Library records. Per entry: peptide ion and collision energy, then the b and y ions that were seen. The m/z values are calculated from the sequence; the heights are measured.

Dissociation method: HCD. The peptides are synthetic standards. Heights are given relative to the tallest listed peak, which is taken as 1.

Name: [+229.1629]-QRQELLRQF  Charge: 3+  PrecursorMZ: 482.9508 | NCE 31
120.081: 0.354 imm. F,
166.086: 0.292 y1,
257.669: 0.600 b2++,
294.145: 0.062 y2,
321.698: 0.092 b3++,
358.229: 0.261 b1,
386.219: 0.662 b4++,
442.761: 0.662 b5++,
450.246: 0.277 y3,
499.303: 1.000 b6++,
514.330: 0.261 b2,
545.312: 0.108 y8++,
563.330: 0.785 y4,
577.354: 0.539 b7++,
641.383: 0.031 b8++,
676.414: 0.800 y5,
805.457: 0.369 y6,
884.515: 0.062 b5,
933.515: 0.323 y7,
997.599: 0.046 b6

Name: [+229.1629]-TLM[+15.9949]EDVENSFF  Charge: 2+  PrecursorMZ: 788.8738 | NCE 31
166.086: 0.160 y1,
313.155: 0.210 y2,
331.218: 0.030 b1,
444.302: 0.120 b2,
514.230: 0.020 y4,
591.337: 0.260 b3,
720.380: 0.140 b4,
835.407: 1.000 b5,
934.475: 0.850 b6,
1063.518: 0.590 b7,
1177.561: 0.190 b8,
1264.593: 0.230 b9

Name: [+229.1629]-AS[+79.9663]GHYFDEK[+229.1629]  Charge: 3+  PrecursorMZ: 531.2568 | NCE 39
301.207: 0.100 b1,
331.647: 0.600 b4++,
376.276: 0.710 y1,
384.210: 0.010 y4++,
413.178: 0.070 b5++,
468.206: 0.040 b2,
505.318: 1.000 y2,
525.227: 0.040 b3,
534.272: 0.020 y6++,
544.226: 0.020 b7++,
562.782: 0.010 y7++,
620.345: 1.000 y3,
662.286: 0.230 b4,
767.414: 0.770 y4,
930.477: 0.210 y5

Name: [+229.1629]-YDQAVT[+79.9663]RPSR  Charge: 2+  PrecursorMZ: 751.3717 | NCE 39
175.119: 0.200 y1,
359.204: 0.320 y3,
393.234: 0.210 b1,
508.260: 1.000 b2,
515.305: 0.090 y4,
636.319: 0.220 b3,
707.356: 0.280 b4,
806.425: 0.200 b5,
994.483: 0.070 y8

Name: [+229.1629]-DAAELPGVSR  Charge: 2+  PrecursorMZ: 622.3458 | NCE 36
175.119: 0.250 y1,
262.151: 0.050 y2,
345.197: 0.280 b1,
416.234: 0.130 b2,
418.241: 0.030 y4,
487.271: 0.190 b3,
515.294: 0.270 y5,
616.314: 1.000 b4,
628.378: 0.390 y6,
729.398: 0.690 b5,
757.420: 0.090 y7,
826.451: 0.030 b6,
828.457: 0.160 y8,
883.472: 0.280 b7,
899.495: 0.590 y9,
982.541: 0.060 b8,
1069.573: 0.070 b9

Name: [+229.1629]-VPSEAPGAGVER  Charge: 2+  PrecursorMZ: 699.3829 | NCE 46
175.119: 0.870 y1,
304.162: 0.110 y2,
329.239: 1.000 b1,
343.185: 0.020 y7++,
403.230: 0.050 y3,
426.291: 0.030 b2,
443.225: 0.070 y9++,
460.251: 0.100 y4,
513.323: 0.050 b3,
531.289: 0.080 y5,
588.310: 0.090 y6,
642.366: 0.270 b4,
685.363: 0.390 y7,
713.403: 0.210 b5,
756.400: 0.400 y8,
867.477: 0.050 b7,
885.442: 0.060 y9,
938.514: 0.020 b8,
972.474: 0.130 y10,
995.536: 0.040 b9,
1069.527: 0.620 y11

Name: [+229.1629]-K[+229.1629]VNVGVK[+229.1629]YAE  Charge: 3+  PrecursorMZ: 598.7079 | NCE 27
148.060: 0.088 y1,
219.098: 0.029 y2,
294.218: 0.265 b1++,
343.752: 0.412 b2++,
400.773: 0.971 b3++,
450.308: 1.000 b4++,
478.818: 0.559 b5++,
528.352: 0.588 b6++,
587.428: 0.118 b1,
706.981: 0.147 b7++,
739.419: 0.353 y4,
800.539: 0.059 b3,
838.487: 0.118 y5,
895.509: 0.559 y6,
899.608: 0.088 b4,
994.577: 0.176 y7,
1108.620: 0.118 y8,
1207.688: 0.059 y9

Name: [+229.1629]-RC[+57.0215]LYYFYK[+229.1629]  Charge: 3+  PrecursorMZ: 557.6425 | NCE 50
193.639: 0.350 b1++,
273.655: 0.470 b2++,
330.197: 0.200 b3++,
376.276: 1.000 y1,
386.271: 0.410 b1,
411.728: 0.200 b4++,
493.260: 0.050 b5++,
539.339: 0.550 y2,
546.302: 0.090 b2,
659.386: 0.220 b3,
686.407: 0.210 y3,
822.449: 0.210 b4,
849.471: 0.050 y4,
985.513: 0.050 b5

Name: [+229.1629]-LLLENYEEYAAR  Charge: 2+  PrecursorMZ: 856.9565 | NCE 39
175.119: 0.500 y1,
246.156: 0.080 y2,
317.193: 0.070 y3,
343.254: 1.000 b1,
456.338: 0.680 b2,
480.257: 0.400 y4,
569.422: 0.370 b3,
609.299: 0.290 y5,
698.465: 0.320 b4,
738.342: 0.090 y6,
812.508: 0.400 b5,
901.405: 0.100 y7,
975.571: 0.150 b6,
1015.448: 0.230 y8,
1104.614: 0.160 b7,
1144.491: 0.190 y9,
1233.656: 0.180 b8,
1257.575: 0.240 y10,
1370.659: 0.290 y11,
1396.720: 0.040 b9,
1467.757: 0.020 b10

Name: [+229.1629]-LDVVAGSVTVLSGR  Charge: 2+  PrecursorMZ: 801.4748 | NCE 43
175.119: 0.250 y1,
232.140: 0.070 y2,
319.172: 0.080 y3,
343.254: 0.200 b1,
432.257: 0.060 y4,
458.281: 1.000 b2,
531.325: 0.060 y5,
557.350: 0.340 b3,
632.373: 0.070 y6,
656.418: 0.260 b4,
727.455: 0.150 b5,
784.477: 0.130 b6,
818.473: 0.020 y8,
871.509: 0.160 b7,
875.495: 0.090 y9,
946.532: 0.160 y10,
970.577: 0.050 b8,
1045.600: 0.110 y11,
1071.625: 0.090 b9,
1144.668: 0.250 y12,
1259.695: 0.120 y13

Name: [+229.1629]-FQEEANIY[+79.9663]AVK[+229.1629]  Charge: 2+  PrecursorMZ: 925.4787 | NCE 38
376.276: 1.000 y1,
377.239: 0.450 b1,
475.344: 0.300 y2,
505.297: 0.350 b2,
546.381: 0.300 y3,
634.340: 0.320 b3,
763.382: 0.390 b4,
789.411: 0.200 y4,
834.419: 0.240 b5,
902.495: 0.100 y5,
948.462: 0.410 b6,
1016.538: 0.100 y6,
1061.547: 0.190 b7,
1087.575: 0.090 y7,
1216.618: 0.030 y8,
1304.576: 0.090 b8,
1345.660: 0.010 y9,
1375.613: 0.060 b9,
1474.682: 0.060 b10